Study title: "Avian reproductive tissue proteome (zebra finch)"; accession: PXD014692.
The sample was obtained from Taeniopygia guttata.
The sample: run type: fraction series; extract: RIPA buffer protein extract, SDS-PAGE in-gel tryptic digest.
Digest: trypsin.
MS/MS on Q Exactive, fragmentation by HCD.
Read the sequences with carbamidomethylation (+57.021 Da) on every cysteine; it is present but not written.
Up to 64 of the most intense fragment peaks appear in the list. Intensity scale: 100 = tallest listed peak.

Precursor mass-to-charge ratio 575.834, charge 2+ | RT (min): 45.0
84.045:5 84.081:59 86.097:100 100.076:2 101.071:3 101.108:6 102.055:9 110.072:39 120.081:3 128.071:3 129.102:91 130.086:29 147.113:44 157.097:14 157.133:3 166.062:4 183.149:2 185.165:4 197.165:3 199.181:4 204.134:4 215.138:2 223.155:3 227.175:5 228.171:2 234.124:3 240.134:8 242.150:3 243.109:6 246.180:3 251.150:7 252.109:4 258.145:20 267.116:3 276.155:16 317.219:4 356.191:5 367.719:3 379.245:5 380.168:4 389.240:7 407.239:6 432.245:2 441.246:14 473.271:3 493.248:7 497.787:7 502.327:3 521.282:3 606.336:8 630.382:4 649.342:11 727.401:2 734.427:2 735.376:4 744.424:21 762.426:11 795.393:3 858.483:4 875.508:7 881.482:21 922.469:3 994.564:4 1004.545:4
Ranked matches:
1. GVIHNQLLEK (99%)
Monoisotopic mass: 1149.6506 Da; Intensity explained: 89%; Bonds covered: 8 of 9; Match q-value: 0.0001; Precursor neutral mass: 1149.653 Da
Fragment ions:
  84.045 immonium E-H2O
  84.081 immonium K-NH3
  86.097 immonium L/I
  101.071 immonium Q
  101.108 immonium K
  102.055 immonium E
  110.072 immonium H
  129.102 a2
  130.086 y1-NH3
  147.113 y1
  157.097 b2
  199.181 internal LL-CO
  223.155 internal IH-CO
  227.175 internal LL
  242.150 internal QL
  243.109 internal NQ
  251.150 internal IH
  252.109 internal HN
  258.145 y2-H2O
  276.155 y2
  356.191 internal NQL
  379.245 a4
  380.168 internal HNQ
  389.240 y3
  407.239 b4
  432.245 y7-H2O²⁺
  441.246 y7²⁺
  493.248 internal IHNQ
  497.787 y8²⁺
  502.327 y4
  521.282 b5
  630.382 y5
  649.342 b6
  727.401 y6-NH3
  734.427 a7
  744.424 y6
  762.426 b7
  858.483 b8-NH3
  875.508 b8
  881.482 y7
  994.564 y8
  1004.545 b9